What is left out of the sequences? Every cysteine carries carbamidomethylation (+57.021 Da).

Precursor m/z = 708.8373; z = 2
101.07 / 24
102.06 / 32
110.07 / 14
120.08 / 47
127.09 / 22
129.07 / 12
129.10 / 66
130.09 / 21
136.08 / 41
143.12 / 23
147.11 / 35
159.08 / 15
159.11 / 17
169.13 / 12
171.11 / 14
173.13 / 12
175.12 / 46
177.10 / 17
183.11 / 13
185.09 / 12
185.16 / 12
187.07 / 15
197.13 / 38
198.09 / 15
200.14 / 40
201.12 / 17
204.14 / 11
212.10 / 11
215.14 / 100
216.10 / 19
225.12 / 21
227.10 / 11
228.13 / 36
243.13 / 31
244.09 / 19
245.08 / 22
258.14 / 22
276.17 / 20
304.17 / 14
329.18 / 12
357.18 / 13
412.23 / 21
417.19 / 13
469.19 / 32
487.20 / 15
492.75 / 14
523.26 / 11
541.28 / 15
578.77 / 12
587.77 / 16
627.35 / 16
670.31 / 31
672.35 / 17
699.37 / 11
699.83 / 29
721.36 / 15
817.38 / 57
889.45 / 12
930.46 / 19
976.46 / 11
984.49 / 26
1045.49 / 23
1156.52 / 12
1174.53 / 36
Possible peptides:
1. EIEDLFEEHQK (firm, 99%)
PTMs: none | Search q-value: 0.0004 | Observed mass: 1415.660 Da | Order not fixed by the main ion series: E1-I2, H9-Q10
Explained peaks: 101.07 immonium Q | 102.06 a1 | 110.07 immonium H | 120.08 immonium F | 129.10 y1-18 | 130.09 y1-17 | 147.11 y1 | 215.14 a2 | 225.12 b2-18 | 243.13 b2 | 245.08 internal-ED | 258.14 y2-17 | 412.23 y3 | 469.19 b4-18 | 487.20 b4 | 523.26 y4-18 | 541.28 y4 | 578.77 y9-18^2 | 587.77 y9^2 | 670.31 y5 | 699.83 prec-18^2 | 817.38 y6 | 930.46 y7 | 1045.49 y8 | 1156.52 y9-18 | 1174.53 y9

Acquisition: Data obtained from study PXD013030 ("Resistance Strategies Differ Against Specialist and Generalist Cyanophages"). Sample details: organism: Synechococcus; treatment: cyanophage infection. For digestion, trypsin was used. Note that the data were acquired on Q Exactive with HCD fragmentation.